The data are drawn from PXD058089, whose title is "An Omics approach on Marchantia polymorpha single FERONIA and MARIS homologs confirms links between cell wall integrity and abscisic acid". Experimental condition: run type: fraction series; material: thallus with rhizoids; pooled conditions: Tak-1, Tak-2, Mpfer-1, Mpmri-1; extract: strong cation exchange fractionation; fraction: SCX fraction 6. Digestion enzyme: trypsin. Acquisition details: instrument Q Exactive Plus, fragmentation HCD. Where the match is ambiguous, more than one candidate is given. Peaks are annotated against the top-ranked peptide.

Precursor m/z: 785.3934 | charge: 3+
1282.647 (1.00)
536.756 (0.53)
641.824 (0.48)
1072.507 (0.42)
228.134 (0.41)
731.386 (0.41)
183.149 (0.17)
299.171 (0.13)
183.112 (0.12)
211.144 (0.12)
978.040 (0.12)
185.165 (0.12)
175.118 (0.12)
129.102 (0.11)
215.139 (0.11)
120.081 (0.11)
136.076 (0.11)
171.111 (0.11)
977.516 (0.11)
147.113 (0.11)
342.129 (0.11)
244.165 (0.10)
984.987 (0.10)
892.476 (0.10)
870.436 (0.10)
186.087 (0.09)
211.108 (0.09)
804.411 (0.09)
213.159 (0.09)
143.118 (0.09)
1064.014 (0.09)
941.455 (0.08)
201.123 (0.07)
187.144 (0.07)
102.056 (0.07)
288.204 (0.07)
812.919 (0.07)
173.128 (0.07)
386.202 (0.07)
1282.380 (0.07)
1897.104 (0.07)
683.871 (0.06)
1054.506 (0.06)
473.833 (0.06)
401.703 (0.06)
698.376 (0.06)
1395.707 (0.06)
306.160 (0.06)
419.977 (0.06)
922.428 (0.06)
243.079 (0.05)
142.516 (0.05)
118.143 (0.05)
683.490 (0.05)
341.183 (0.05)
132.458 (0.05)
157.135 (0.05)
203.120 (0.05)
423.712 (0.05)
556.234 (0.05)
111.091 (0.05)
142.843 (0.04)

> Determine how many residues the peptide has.
It contains 22 residues.

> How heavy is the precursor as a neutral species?
It comes to 2353.158 Da, via (m/z − 1.00728) × 3.

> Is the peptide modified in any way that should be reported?
No modification to report.

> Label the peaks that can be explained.
| m/z | ion |
|---|---|
| 175.118 | y1 |
| 306.160 | y2 |
| 731.386 | y6 |
| 423.712 | y7^2+ |
| 536.756 | y9^2+ |
| 641.824 | y11^2+ |
| 1395.707 | y12 |
| 698.376 | y12^2+ |
| 812.919 | y14^2+ |
| 870.436 | y15^2+ |
| 941.455 | y17^2+ |
| 984.987 | y18^2+ |
| 1064.014 | y20^2+ |
| 228.134 | b2 |
| 299.171 | b3 |
| 386.202 | b4 |
| 1072.507 | b11 |
| 1282.647 | b13 |
| 804.411 | y14-NH3^2+ |
| 211.108 | b2-NH3 |
| 1054.506 | b11-H2O |
| 183.149 | int(IP-CO) |
| 186.087 | int(NA) |
| 187.144 | int(TI-CO) |
| 211.144 | int(IP) |
| 215.139 | int(TI) |
| 341.183 | int(DPK) |
| 342.129 | int(PED) |
| 102.056 | imm E |

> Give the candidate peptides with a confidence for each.
INASSAADQTIPLPEDPKAEMR, 0.99